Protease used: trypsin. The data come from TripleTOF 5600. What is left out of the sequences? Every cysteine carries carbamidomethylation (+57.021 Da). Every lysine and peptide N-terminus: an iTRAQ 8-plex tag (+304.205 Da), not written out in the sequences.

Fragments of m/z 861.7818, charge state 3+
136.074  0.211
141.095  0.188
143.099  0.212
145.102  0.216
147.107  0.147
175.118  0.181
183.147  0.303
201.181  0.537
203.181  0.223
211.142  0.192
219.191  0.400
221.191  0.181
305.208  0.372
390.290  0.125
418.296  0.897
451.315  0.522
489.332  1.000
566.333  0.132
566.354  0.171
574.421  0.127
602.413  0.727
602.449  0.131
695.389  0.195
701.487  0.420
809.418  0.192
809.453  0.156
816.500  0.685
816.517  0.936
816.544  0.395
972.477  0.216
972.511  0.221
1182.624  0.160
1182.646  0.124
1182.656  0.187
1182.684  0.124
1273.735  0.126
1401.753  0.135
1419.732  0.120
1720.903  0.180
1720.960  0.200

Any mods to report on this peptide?
No, none.

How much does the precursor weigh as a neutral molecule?
The expression (m/z − 1.00728) × 3 evaluates to 2582.324 Da.

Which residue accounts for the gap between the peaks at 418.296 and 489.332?
A gap of 71.036 fits alanine (A), residue mass 71.037.

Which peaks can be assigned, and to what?
- 451.315: y1
- 566.354: y2
- 695.389: y3
- 809.418: y4
- 972.477: y5
- 1182.624: y7
- 418.296: b1
- 489.332: b2
- 602.413: b3
- 701.487: b4
- 816.517: b5
- 1401.753: b11
- 574.421: a3
- 183.147: int(PL-28)
- 211.142: int(PL)
- 136.074: imm(Y)

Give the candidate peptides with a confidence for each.
  LAIVDPTSGDQPLYNEDK	secure